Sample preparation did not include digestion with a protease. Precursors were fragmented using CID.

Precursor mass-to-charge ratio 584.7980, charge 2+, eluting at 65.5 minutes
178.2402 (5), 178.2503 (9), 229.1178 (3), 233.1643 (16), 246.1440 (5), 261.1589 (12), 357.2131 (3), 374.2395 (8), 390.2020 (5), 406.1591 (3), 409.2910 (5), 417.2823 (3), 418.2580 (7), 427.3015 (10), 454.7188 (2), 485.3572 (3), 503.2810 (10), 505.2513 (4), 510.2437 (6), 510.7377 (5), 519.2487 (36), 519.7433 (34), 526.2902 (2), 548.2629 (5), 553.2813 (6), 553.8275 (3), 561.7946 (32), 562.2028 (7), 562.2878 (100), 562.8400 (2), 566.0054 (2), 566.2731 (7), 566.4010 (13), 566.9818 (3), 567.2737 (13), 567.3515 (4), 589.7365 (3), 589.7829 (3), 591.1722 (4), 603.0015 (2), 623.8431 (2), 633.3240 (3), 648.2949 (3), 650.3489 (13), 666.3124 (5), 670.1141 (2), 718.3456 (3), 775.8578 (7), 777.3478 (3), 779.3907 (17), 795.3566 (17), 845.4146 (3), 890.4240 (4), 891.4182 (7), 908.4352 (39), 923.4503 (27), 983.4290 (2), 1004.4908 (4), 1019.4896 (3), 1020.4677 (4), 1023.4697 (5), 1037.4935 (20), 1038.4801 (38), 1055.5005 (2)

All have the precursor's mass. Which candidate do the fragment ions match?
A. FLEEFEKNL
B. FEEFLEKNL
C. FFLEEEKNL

The answer is A.

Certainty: high, 99%
Peak annotations: 229.1178 = y2-17, 233.1643 = a2, 246.1440 = y2, 261.1589 = b2, 357.2131 = y3-17, 374.2395 = y3, 390.2020 = b3, 406.1591 = int EEF, 454.7188 = y7^2, 503.2810 = y4, 510.2437 = b8-18^2, 510.7377 = b8-17^2, 519.2487 = b4, 633.3240 = y5-17, 648.2949 = b5-18, 650.3489 = y5, 666.3124 = b5, 777.3478 = b6-18, 779.3907 = y6, 795.3566 = b6, 890.4240 = y7-18, 891.4182 = y7-17, 908.4352 = y7, 923.4503 = b7, 1004.4908 = y8-17, 1019.4896 = b8-18, 1020.4677 = b8-17, 1037.4935 = b8